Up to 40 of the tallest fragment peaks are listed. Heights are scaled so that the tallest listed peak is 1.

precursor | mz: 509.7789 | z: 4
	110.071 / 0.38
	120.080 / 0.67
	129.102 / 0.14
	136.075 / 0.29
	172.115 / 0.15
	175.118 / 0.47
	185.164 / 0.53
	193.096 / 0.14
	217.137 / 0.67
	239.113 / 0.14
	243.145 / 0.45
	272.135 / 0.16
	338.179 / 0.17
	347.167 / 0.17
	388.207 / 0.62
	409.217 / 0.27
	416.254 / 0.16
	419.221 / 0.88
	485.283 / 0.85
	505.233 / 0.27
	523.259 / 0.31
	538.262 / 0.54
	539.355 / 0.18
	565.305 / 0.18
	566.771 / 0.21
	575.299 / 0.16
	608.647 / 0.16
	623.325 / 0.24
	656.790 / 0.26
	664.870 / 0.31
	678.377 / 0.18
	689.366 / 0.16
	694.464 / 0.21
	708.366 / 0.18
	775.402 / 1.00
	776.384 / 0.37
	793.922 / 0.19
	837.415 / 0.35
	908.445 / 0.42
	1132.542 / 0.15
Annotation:
* 175.12 = y1 +R
* 338.18 = y2 +Y
* 409.22 = y3 +A
* 538.26 = y4 +E
* 708.37 = y6 +AV
* 837.42 = y7 +E
* 908.45 = y8 +A
* 523.26 = y9++ +H
* 1132.54 = y10 +S
* 566.77 = y10++
* 623.33 = y11++ +I
* 608.65 = y16+++
* 565.31 = b5
* 664.87 = b12++
* 185.16 = a2
* 110.07 = immonium H
* 136.08 = immonium Y
Assignment: LVTHNLLISHAEAVEAYR
Conf.: 0.99
Elemental formula: C91H146N26O27
Share of listed intensity explained: 39%
Backbone bonds with an ion: 12 of 17
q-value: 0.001
Precursor neutral mass: 2035.086 Da
Peptide ends: one end was not made by the enzyme

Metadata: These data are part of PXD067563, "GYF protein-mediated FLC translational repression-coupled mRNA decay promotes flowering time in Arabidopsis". Taxonomy: Arabidopsis thaliana. The sample: material: seedlings; time: 1 week old; genotype: wild type; treatment: GFP-Trap pull-down; extract: GFP-Trap immunoprecipitate, on-bead digest. The proteins underwent trypsin digestion. MS instrument: Orbitrap Eclipse | fragmentation: HCD.